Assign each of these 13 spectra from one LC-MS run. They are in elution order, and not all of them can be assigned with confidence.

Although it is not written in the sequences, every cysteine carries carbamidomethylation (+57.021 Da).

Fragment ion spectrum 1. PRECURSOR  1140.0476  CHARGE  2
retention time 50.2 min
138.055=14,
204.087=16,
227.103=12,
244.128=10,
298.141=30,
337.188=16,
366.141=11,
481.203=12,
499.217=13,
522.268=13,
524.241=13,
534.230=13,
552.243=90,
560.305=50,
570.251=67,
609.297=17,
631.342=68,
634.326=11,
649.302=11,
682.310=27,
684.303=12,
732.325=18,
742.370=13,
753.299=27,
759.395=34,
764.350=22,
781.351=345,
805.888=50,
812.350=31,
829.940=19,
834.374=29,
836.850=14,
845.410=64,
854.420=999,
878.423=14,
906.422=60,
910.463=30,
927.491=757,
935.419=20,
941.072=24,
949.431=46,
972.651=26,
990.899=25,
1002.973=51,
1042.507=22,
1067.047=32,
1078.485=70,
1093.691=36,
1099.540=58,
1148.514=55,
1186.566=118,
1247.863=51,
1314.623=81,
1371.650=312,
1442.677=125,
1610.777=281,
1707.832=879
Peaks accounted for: 227.103 -> internal-PE, 298.141 -> internal-PEA, 337.188 -> internal-APPA, 481.203 -> b6-18, 499.217 -> b6, 552.243 -> b7-18, 560.305 -> y5, 570.251 -> b7, 631.342 -> y6, 649.302 -> b8-18, 742.370 -> y7-17, 759.395 -> y7, 764.350 -> b9, 805.888 -> y18^2, 845.410 -> y19-18^2, 854.420 -> y19^2, 906.422 -> b11, 910.463 -> y9-17, 927.491 -> y9, 1002.973 -> y22^2, 1042.507 -> y10, 1099.540 -> y11, 1186.566 -> y12, 1314.623 -> y14, 1371.650 -> y15, 1442.677 -> y16, 1610.777 -> y18, 1707.832 -> y19
Peptide call: GAGSPEAPPAAGGASGDPAQAGQEVK isolated at M+2
Match confidence: confident
Other contenders: n/a
Species: Toxoplasma gondii
Order not fixed by the main ion series: G1-S4, P5-E6, G13-A14, P18-A19, G22-K26

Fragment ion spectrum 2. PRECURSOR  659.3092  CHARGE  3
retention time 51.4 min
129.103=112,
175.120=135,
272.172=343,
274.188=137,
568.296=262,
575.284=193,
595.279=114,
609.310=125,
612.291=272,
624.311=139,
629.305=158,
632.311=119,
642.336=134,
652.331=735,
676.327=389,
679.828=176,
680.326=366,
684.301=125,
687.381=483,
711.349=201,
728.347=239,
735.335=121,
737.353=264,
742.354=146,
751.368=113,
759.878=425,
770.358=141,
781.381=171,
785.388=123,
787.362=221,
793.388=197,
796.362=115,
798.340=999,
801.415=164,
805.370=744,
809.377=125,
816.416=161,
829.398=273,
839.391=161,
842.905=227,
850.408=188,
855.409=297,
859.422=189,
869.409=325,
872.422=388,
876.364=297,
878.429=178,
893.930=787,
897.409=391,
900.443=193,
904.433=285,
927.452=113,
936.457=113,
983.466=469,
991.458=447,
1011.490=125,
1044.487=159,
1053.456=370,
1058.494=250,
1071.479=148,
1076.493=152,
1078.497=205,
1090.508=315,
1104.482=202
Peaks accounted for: 175.120 -> y1, 274.188 -> y2, 575.284 -> y5, 676.327 -> y6, 684.301 -> b6, 787.362 -> y7-18, 798.340 -> b8, 805.370 -> y7, 869.409 -> a9, 897.409 -> b9, 904.433 -> y8, 991.458 -> y9, 1053.456 -> b11-18, 1071.479 -> b11, 1078.497 -> y10
Peptide call: RPADEDGGVSSVETADDVR isolated at M+1
Match confidence: confident
Other contenders: n/a
Species: Toxoplasma gondii
Order not fixed by the main ion series: R1-D6, A15-D17

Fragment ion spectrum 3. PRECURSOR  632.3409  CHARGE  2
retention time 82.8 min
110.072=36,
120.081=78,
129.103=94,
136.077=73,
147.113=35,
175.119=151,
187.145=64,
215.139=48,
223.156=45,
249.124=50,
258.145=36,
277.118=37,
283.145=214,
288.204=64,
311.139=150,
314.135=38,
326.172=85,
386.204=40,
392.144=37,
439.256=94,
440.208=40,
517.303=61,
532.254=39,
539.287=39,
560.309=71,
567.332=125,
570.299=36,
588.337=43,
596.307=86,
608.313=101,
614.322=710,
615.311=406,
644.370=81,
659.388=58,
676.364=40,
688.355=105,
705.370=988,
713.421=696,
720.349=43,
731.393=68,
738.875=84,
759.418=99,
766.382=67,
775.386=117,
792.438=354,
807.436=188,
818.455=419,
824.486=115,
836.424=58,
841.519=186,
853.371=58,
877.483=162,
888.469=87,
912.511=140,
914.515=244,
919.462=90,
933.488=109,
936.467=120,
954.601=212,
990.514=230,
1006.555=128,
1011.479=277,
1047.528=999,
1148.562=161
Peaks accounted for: 120.081 -> immonium F, 175.119 -> y1, 187.145 -> a2, 215.139 -> b2, 326.172 -> internal-DLP, 539.287 -> b6-18, 608.313 -> y5, 705.370 -> y6, 818.455 -> y7, 933.488 -> y8, 990.514 -> y9, 1047.528 -> y10, 1148.562 -> y11
Peptide call: LTGGDLPSFAQR isolated at M+2
Match confidence: probable
Other contenders: n/a
Species: Toxoplasma gondii
Order not fixed by the main ion series: S8-Q11

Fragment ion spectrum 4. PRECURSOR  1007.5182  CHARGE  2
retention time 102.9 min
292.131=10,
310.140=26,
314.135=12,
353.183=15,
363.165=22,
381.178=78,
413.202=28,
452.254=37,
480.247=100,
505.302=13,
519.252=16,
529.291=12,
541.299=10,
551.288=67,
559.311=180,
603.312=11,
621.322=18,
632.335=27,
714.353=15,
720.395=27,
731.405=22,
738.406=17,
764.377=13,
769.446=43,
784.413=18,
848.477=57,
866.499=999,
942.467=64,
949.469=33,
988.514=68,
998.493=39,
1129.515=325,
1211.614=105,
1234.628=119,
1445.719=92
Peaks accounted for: 310.140 -> b3-17, 314.135 -> internal-PSE, 381.178 -> b4-17, 413.202 -> internal-PSEV, 480.247 -> b5-17, 541.299 -> y5-18, 551.288 -> b6-17, 559.311 -> y5, 603.312 -> internal-PTAVAY, 621.322 -> internal-PPLPSE, 714.353 -> b7-17, 769.446 -> y7, 866.499 -> y8, 998.493 -> precursor-17^2, 1129.515 -> b11-18, 1211.614 -> y11, 1445.719 -> y13
Peptide call: QPTAVAYATEDPPLPSEVK isolated at M+1
Match confidence: probable
Other contenders: n/a
Species: Toxoplasma gondii
Order not fixed by the main ion series: Q1-A6, Y7-A8, T9-D11, P13-L14, P15-K19

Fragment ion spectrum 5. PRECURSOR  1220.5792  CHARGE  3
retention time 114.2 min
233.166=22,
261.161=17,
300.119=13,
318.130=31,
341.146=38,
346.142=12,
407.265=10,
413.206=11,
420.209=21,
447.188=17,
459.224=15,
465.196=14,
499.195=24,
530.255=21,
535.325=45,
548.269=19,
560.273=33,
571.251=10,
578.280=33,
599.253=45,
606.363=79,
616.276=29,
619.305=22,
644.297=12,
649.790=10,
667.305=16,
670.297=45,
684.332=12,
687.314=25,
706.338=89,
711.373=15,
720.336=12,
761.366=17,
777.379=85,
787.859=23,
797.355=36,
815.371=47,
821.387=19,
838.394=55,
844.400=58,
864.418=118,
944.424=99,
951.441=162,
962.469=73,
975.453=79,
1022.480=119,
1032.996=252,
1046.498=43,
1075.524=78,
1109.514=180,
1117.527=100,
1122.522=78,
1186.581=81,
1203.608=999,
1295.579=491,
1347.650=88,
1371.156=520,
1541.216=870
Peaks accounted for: 233.166 -> a2, 261.161 -> b2, 300.119 -> internal-SET-18, 318.130 -> internal-SET, 341.146 -> internal-PGAD, 420.209 -> y4, 459.224 -> b4-18, 530.255 -> y5-18, 548.269 -> y5, 560.273 -> b5-18, 578.280 -> b5, 619.305 -> y6, 706.338 -> y7, 777.379 -> y8, 838.394 -> y18-18^2, 864.418 -> y9, 951.441 -> y10, 1022.480 -> y11, 1109.514 -> y12, 1122.522 -> y24^2, 1295.579 -> y14, 1371.156 -> y29^2, 1541.216 -> y33^2
Peptide call: LFSETPGADPTEAVHAASPSGELVGESASSASAQGSEK isolated at M+1
Match confidence: probable
Other contenders: n/a
Species: Toxoplasma gondii
Order not fixed by the main ion series: L1-F2, S3-T5, P6-D9, P10-V14, H15-V24, G25-E26, G35-K38

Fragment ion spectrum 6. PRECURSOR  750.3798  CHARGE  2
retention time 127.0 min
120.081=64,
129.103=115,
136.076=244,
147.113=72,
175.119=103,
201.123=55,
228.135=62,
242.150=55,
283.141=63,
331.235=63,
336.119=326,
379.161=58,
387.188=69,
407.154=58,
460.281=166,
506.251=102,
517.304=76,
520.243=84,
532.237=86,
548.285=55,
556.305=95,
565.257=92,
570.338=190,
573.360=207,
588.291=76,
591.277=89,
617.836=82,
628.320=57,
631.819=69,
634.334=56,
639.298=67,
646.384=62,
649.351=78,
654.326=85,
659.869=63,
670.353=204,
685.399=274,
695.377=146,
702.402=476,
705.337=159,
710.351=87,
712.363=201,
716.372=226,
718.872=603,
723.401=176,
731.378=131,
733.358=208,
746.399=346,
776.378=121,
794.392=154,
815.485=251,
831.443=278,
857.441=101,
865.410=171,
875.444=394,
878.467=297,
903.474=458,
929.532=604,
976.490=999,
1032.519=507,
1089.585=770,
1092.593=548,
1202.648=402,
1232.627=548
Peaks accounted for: 129.103 -> y1-18, 136.076 -> immonium Y, 147.113 -> y1, 331.235 -> y3, 336.119 -> b3, 379.161 -> a4, 407.154 -> b4, 460.281 -> y4, 520.243 -> internal-YNLE, 573.360 -> y5, 702.402 -> y6, 815.485 -> y7, 929.532 -> y8, 1092.593 -> y9
Peptide call: YGDAYNLEIEAIK isolated at M+1
Match confidence: confident
Other contenders: n/a
Order not fixed by the main ion series: Y1-D3, A11-I12

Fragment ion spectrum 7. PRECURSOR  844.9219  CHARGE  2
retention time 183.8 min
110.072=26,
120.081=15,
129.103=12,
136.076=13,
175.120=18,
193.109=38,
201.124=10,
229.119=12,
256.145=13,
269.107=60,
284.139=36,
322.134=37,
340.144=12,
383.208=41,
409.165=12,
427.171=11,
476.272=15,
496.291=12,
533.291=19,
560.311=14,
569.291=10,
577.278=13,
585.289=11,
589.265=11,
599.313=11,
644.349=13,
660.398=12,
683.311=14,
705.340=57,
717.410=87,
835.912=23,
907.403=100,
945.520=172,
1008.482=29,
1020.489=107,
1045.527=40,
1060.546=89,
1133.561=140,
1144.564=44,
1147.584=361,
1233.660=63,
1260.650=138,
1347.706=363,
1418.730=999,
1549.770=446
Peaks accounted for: 110.072 -> immonium H, 175.120 -> y1, 201.124 -> internal-SL, 229.119 -> internal-VE, 269.107 -> b2, 322.134 -> b3-18, 340.144 -> b3, 409.165 -> b4-18, 427.171 -> b4, 717.410 -> y6, 945.520 -> y8, 1060.546 -> y9, 1147.584 -> y10, 1260.650 -> y11, 1347.706 -> y12, 1418.730 -> y13, 1549.770 -> y14
Peptide call: HMASLSDVEAMNLLR isolated at M+2
Match confidence: confident
Other contenders: n/a
Species: Toxoplasma gondii
Order not fixed by the main ion series: V8-E9, A10-L14

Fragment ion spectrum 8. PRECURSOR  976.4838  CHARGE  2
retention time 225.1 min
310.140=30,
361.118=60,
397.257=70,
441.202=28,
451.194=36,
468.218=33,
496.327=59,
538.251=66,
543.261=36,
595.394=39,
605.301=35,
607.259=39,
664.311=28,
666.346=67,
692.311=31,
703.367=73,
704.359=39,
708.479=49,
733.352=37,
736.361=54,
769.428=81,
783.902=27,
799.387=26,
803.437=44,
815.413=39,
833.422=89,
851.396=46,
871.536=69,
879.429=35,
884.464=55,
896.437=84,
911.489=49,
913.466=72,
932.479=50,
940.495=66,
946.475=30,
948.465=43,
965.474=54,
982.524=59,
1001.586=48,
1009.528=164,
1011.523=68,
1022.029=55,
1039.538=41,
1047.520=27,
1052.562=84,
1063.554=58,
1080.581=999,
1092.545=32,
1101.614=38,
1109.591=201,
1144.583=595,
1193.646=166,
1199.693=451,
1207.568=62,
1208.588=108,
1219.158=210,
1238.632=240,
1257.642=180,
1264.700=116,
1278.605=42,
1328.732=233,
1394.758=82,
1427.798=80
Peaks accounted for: 543.261 -> y5-64, 607.259 -> y5, 664.311 -> a6, 692.311 -> b6, 769.428 -> y7-64, 833.422 -> y7, 948.465 -> y8, 1047.520 -> y9, 1080.581 -> y10-64, 1144.583 -> y10, 1257.642 -> y11, 1264.700 -> y12-64
Peptide call: AFICEALPVDLIGM(ox)NNR isolated at M+3
Match confidence: possible
Other contenders: n/a

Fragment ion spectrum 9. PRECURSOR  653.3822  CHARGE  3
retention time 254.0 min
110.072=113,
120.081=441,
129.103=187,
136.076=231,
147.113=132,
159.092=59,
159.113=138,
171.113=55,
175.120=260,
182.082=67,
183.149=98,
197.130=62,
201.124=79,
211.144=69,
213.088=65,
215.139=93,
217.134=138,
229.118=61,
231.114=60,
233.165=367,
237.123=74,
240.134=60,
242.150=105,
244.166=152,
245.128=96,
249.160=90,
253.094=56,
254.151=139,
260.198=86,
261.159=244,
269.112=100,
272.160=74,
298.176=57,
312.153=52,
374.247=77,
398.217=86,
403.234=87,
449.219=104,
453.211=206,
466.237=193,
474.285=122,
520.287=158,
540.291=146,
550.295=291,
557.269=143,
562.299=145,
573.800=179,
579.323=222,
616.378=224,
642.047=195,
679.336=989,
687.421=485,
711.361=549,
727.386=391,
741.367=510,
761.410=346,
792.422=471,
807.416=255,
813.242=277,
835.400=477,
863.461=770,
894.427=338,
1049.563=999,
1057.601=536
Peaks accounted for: 120.081 -> immonium F, 129.103 -> y1-18, 147.113 -> y1, 233.165 -> a2, 244.166 -> y2, 261.159 -> b2, 374.247 -> b3, 616.378 -> y5, 687.421 -> y6, 727.386 -> y13-17^2, 1057.601 -> y9
Peptide call: FLILQGEVEQIALMKPK isolated at M+1
Match confidence: probable
Other contenders: n/a
Order not fixed by the main ion series: F1-L2, L4-V8, E9-I11, L13-K15

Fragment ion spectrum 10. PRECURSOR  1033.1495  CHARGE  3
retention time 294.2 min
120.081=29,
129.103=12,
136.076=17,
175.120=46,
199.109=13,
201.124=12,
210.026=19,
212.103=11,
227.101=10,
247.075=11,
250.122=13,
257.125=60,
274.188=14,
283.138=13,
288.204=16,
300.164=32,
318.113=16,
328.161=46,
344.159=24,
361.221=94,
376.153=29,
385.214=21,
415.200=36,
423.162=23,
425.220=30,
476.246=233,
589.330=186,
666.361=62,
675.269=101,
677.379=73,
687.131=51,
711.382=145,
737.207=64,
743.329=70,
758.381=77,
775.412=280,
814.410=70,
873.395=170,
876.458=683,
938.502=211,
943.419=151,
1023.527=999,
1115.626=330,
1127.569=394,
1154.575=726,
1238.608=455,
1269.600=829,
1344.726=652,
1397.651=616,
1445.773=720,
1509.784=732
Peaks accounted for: 120.081 -> immonium F, 175.120 -> y1, 199.109 -> internal-PT, 247.075 -> internal-DM, 257.125 -> b3, 274.188 -> y2, 283.138 -> internal-NAP, 328.161 -> b4, 344.159 -> internal-NTQ, 361.221 -> y3, 376.153 -> internal-M(ox)EV, 415.200 -> internal-WID, 425.220 -> b5, 476.246 -> y4, 589.330 -> y5, 675.269 -> internal-PTEAM(ox)E, 758.381 -> y6-17, 775.412 -> y6, 876.458 -> y7, 1023.527 -> y8, 1154.575 -> y9, 1269.600 -> y10, 1397.651 -> y11
Peptide call: AANAPTEAM(ox)EVVLGN(deam)NTQDMFTWIDSVR
Match confidence: possible
Other contenders: AANAPTEAM(ox)EVVLGNN(deam)TQDMFTWIDSVR [unlikely]; AANAPTEAM(ox)EVVLGNNTQDMFTWIDSVR isolated at M+1 [unlikely]
The extra dalton could be deamidation or an isotope peak.
Species: Toxoplasma gondii

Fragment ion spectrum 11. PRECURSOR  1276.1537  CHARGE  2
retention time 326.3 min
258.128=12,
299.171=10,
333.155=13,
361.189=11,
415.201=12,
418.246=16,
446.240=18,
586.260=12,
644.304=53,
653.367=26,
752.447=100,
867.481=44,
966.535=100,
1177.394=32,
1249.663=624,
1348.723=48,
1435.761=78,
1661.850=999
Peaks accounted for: 299.171 -> b3, 333.155 -> internal-ANF, 361.189 -> internal-NFV, 418.246 -> y3-17, 446.240 -> b4, 653.367 -> y5, 752.447 -> y6, 867.481 -> y7, 966.535 -> y8, 1249.663 -> y11, 1348.723 -> y12, 1435.761 -> y13, 1661.850 -> y15
Peptide call: LANFVQSEPESVPADVDVFALFR isolated at M+1
Match confidence: probable
Other contenders: n/a
Species: Toxoplasma gondii
Order not fixed by the main ion series: L1-N3, V5-E8, P9-E10, P13-D15, F19-R23

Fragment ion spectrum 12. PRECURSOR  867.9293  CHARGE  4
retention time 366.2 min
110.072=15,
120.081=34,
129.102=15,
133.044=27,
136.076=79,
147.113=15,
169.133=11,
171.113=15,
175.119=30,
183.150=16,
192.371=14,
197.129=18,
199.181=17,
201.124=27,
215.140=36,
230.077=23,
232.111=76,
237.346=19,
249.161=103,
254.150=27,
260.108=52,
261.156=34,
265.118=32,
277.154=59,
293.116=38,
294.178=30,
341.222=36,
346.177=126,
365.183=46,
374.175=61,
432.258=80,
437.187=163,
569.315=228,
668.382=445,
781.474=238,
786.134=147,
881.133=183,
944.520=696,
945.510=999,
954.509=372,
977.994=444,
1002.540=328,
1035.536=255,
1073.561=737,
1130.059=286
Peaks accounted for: 110.072 -> immonium H, 120.081 -> immonium F, 133.044 -> immonium C(cam), 136.076 -> immonium Y, 171.113 -> internal-VA, 175.119 -> y1, 232.111 -> internal-CV-28, 249.161 -> a2, 260.108 -> internal-CV, 261.156 -> y7^3, 277.154 -> b2, 432.258 -> y4, 437.187 -> b3, 569.315 -> y5, 668.382 -> y6, 781.474 -> y7, 944.520 -> y8, 1073.561 -> y9
Peptide call: LYCVYEPEFLHLCTAGQAELEYLVHSVAR isolated at M+1
Match confidence: probable
Other contenders: n/a
Species: Toxoplasma gondii
Order not fixed by the main ion series: L1-Y2, V4-L20, S26-A28

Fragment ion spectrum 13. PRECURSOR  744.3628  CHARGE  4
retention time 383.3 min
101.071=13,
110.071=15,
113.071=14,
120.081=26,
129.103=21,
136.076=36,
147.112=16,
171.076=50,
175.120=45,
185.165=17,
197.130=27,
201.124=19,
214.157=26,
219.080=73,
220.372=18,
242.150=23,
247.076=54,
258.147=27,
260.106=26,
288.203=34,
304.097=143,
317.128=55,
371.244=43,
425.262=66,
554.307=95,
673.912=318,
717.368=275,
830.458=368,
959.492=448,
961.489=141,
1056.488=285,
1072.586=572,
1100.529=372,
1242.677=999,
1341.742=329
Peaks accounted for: 101.071 -> immonium Q, 110.071 -> immonium H, 136.076 -> immonium Y, 175.120 -> y1, 201.124 -> internal-VT, 214.157 -> internal-QI-28, 219.080 -> a2, 242.150 -> internal-QI, 247.076 -> b2, 260.106 -> internal-MQ, 288.203 -> y2, 304.097 -> b3, 317.128 -> internal-GMQ, 425.262 -> y3, 554.307 -> y4, 717.368 -> y5, 830.458 -> y6, 959.492 -> y7, 1072.586 -> y8, 1242.677 -> y10, 1341.742 -> y11
Peptide call: DMGMQIVTEETEHMVGLLELYEHLR isolated at M+1
Match confidence: confident
Other contenders: n/a
Species: Toxoplasma gondii
Order not fixed by the main ion series: D1-M2, M4-M14, G16-L17

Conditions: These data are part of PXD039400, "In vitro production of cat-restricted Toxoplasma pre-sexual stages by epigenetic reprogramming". The study's record names Homo sapiens and Toxoplasma gondii RH. Sample conditions: strain: RH AP2XII-1 mAID / AP2XI-2 mAID; material: infected human foreskin fibroblast cells; genotype: AP2XII-1 and AP2XI-2 conditional double knockdown (auxin-inducible degron); treatment: indole-3-acetic acid (AP2 depletion); time: 48 h; medium: DMEM with 10% fetal bovine serum. Enzyme used for proteolysis: trypsin. Instrument | Q Exactive HF.